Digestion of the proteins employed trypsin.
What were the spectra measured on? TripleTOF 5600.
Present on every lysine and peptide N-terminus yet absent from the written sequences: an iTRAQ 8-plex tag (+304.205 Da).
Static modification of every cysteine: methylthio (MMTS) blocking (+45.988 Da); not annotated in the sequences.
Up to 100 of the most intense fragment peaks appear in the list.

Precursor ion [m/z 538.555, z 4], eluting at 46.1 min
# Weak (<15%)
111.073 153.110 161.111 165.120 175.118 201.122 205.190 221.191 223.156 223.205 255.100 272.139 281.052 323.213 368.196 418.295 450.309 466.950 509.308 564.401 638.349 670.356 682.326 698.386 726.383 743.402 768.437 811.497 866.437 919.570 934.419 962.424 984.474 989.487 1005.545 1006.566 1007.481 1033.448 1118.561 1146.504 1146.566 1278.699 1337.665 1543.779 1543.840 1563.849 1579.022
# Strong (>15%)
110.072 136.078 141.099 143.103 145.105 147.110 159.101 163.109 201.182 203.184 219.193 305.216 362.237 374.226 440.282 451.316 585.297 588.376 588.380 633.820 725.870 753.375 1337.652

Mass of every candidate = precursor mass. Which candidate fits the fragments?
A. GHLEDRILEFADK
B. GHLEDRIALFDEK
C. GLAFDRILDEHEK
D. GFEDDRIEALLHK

(D)

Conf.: firm, 99%
Peak annotations: 110.072: Imm-H | 451.316: y1 | 753.375: b4 | 633.820: b8 2+ | 725.870: b10 2+ | 305.216: intact tag | 588.376: y2 | 362.237: b1 | 1563.849: b11 | 509.308: b2 | 466.950: y9 3+ | 638.349: b3 | 1007.481: b6-NH3 | 1337.665: b9